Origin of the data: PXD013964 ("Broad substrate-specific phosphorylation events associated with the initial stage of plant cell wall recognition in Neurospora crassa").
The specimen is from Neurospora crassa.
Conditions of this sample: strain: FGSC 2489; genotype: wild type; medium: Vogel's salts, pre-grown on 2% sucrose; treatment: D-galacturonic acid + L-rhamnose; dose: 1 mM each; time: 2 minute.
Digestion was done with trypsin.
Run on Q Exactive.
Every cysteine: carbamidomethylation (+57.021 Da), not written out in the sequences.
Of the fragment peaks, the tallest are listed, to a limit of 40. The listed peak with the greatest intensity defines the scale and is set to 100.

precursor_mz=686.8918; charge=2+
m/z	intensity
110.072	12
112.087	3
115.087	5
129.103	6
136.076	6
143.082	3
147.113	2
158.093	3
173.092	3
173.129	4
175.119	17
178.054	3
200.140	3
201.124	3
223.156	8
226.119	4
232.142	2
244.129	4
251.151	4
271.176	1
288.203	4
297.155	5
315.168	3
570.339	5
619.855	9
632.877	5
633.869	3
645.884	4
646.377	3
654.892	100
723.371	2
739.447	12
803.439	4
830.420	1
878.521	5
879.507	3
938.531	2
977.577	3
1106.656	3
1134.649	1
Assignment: AATAVRPITGM[Oxidation]LR - 99%
Mods: oxidation on M11
Chemical formula: C58H105N19O17S
Monoisotopic mass: 1371.7657 Da
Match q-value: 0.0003
Stretches of unproven order: V5-R6, P7-G10
Peak labels:
112.087,R-NH3 immonium
115.087,a2
143.082,b2
158.093,y1-NH3
175.119,y1
226.119,b3-H2O
244.129,b3
271.176,y2-NH3
288.203,y2
297.155,b4-H2O
315.168,b4
570.339,b6
654.892,precursor-CH4SO++
739.447,y7-CH4SO
803.439,y7
938.531,b10